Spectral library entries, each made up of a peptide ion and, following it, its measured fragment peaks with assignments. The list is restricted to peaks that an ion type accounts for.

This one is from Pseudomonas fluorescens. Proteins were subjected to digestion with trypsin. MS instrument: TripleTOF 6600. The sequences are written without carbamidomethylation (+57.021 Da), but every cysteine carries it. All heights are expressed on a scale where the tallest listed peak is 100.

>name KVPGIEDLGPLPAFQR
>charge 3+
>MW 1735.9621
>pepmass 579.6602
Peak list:
618.34 100 y5+
909.51 33 b9+
1736.98 24 prec+
739.40 14 b7+
885.50 14 y8+
1509.82 11 y14+
86.10 10 L/I immonium
1119.64 10 b11+
309.67 6 y5++
852.48 5 b8+
521.28 4 y4+
512.23 4 internal PGIED
155.08 2 internal PG
228.17 2 b2+
1006.56 2 b10+
731.42 2 y6+
828.47 2 y7+
495.33 2 b5+
881.51 2 a9+
455.26 2 b9++
450.25 1 y3+
892.49 1 b9-NH3+
601.31 1 y5-NH3+
625.32 1 internal PGIEDL
796.43 1 y15-NH3++
834.47 1 b8-H2O+
Confidence in the match: 99%

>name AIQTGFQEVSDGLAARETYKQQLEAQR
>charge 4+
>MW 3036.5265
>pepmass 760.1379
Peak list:
2725.33 100 y24+
2064.03 77 y18+
1861.97 74 y16+
2624.35 60 y23+
2292.16 56 y20+
101.07 39 Q immonium
86.10 38 L/I immonium
872.44 35 y7+
157.13 30 a2+
2163.10 28 y19+
313.19 26 b3+
185.13 26 b2+
136.08 25 Y immonium
744.40 23 y6+
1074.55 22 b20-H2O++
951.82 17 y25+++
989.02 17 y17++
120.08 15 F immonium
453.24 13 b5-H2O+
175.12 12 y1+
84.04 12 E-H2O immonium
618.33 12 b6+
1393.71 11 y11+
1138.56 10 b21-H2O++
616.34 9 y5+
Confidence in the match: 99%

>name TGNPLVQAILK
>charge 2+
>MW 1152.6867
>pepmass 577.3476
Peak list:
1153.69 100 prec+
881.58 56 y8+
86.10 14 L/I immonium
671.45 8 y6+
572.38 4 y5+
129.10 3 y1-H2O+
784.53 3 y7+
273.12 3 b3+
87.05 3 N immonium
710.37 2 b7+
147.11 2 y1+
130.09 2 y1-NH3+
101.07 1 Q immonium
260.20 1 y2+
Confidence in the match: 99%

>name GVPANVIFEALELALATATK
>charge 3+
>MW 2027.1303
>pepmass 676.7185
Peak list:
917.53 100 y9+
788.49 95 y8+
604.37 90 y6+
1872.05 75 y18+
491.28 65 y5+
420.24 48 y4+
86.10 37 L/I immonium
129.10 24 a2+
1240.64 20 b12+
998.53 17 b10+
1030.62 16 y10+
495.29 11 internal PANVI
1377.77 10 y13+
1608.89 9 b16+
651.38 7 b7+
1101.64 7 y11+
319.20 6 y3+
157.10 6 b2+
1111.60 5 b11+
248.16 5 y2+
798.45 5 b8+
538.30 4 b6+
1490.85 4 y14+
899.52 4 y9-H2O+
243.14 4 internal LE
770.46 4 y8-H2O+
1537.87 4 b15+
147.11 4 y1+
185.13 3 internal AL
657.39 3 y7-H2O+
1230.70 3 y12+
927.49 3 b9+
1424.77 2 b14+
521.27 2 b6-NH3+
443.21 2 internal EALE
84.05 2 E-H2O immonium
1012.60 2 y10-H2O+
348.15 2 internal FEA
277.12 2 internal FE
1212.68 1 y12-H2O+
84.08 1 K-NH3 immonium
1094.59 1 b11-NH3+
Confidence in the match: 99%

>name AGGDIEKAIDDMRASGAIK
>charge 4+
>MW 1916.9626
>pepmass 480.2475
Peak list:
1846.94 100 y18+
86.10 18 L/I immonium
417.24 17 y8++
1789.92 12 y17+
1247.64 12 y12+
129.07 8 b2+
1504.79 7 y14+
84.08 6 K-NH3 immonium
1375.74 5 y13+
1587.73 4 b16+
543.25 4 b11++
671.33 4 b7+
742.38 3 b8+
743.90 2 y14-H2O++
1063.51 2 y10+
Confidence in the match: 99%